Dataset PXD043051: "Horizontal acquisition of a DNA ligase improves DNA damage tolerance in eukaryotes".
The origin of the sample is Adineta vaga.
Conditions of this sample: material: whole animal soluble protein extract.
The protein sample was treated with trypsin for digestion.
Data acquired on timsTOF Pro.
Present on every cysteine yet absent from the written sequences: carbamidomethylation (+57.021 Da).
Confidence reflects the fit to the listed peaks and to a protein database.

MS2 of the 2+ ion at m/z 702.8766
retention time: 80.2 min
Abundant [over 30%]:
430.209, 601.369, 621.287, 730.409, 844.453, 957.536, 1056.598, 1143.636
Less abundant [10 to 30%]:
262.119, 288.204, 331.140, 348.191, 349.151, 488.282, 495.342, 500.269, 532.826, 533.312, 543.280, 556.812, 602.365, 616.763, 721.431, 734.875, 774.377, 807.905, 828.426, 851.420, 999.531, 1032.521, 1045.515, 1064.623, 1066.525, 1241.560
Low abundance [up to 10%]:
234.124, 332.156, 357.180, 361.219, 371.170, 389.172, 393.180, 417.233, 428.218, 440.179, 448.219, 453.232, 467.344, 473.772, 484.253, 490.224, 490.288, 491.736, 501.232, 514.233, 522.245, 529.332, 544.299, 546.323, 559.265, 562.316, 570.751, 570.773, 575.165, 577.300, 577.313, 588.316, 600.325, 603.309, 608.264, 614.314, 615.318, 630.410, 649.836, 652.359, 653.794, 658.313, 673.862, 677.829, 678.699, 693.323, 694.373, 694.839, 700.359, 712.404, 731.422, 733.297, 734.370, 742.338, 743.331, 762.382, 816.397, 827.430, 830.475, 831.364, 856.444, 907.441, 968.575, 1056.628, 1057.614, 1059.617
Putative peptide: NFSVLNEIAELR (confidence 0.99)
Chemical formula: C62H101N17O20
Monoisotopic mass: 1403.7409 Da
Precursor error: -1.6 ppm
Share of listed intensity explained: 43%
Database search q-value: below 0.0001
Observed mass: 1403.739 Da
Residues the ladder does not order: N1-F2, A9-E10, L11-R12
Assigned peaks:
  234.124 a2
  262.119 b2
  288.204 y2
  331.140 b3-H2O
  349.151 b3
  430.209 b4-H2O
  448.219 b4
  488.282 y4
  601.369 y5
  658.313 b6-NH3
  712.404 y6-H2O
  730.409 y6
  827.430 y7-NH3
  844.453 y7
  957.536 y8
  1056.598 y9
  1143.636 y10